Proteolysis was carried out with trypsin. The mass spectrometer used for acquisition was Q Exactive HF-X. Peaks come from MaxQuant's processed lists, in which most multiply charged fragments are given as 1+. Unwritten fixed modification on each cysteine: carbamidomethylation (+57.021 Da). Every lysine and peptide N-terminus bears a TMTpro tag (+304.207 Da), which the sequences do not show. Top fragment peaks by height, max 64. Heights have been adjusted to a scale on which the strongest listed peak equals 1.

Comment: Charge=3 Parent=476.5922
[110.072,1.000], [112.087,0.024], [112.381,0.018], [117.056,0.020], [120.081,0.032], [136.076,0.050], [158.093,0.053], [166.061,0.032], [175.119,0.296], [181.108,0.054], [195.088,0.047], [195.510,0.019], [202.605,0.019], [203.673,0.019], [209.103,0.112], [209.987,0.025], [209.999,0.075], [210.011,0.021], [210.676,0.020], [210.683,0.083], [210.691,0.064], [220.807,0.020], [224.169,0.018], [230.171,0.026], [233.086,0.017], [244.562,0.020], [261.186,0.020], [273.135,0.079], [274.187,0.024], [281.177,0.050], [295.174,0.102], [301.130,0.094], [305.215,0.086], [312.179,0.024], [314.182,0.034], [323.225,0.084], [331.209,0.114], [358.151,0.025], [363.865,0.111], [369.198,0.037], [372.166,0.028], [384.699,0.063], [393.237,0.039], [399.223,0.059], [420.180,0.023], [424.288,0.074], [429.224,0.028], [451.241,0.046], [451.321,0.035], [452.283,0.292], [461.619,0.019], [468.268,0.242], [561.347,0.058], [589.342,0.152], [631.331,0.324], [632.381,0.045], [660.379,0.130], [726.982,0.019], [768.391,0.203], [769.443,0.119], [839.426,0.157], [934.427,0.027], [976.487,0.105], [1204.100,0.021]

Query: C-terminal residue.
Arginine, R.

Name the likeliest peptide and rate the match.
{"FHAHYHGVR": "99%"}

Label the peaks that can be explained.
110.072 → Imm-H
112.087 → Imm-R-NH3
120.081 → Imm-F
136.076 → Imm-Y
158.093 → y1-NH3
175.119 → y1
181.108 → internal-HA-CO
195.088 → internal-HG
209.103 → internal-HA
273.135 → internal-HY-CO
274.187 → y2
295.174 → b2²⁺
301.130 → internal-HY
305.215 → whole tag
314.182 → y3-NH3
331.209 → y3
358.151 → internal-YHG
372.166 → internal-AHY
384.699 → y6²⁺
399.223 → b4²⁺
424.288 → a1
451.241 → y4-NH3
452.283 → b1
468.268 → y4
561.347 → a2
589.342 → b2
631.331 → y5
632.381 → a3
660.379 → b3
768.391 → y6
839.426 → y7
976.487 → y8

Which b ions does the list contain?
b1, b2, b3 and b4.

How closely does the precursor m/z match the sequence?
Calculated m/z 476.5920 implies an error of +0.3 ppm.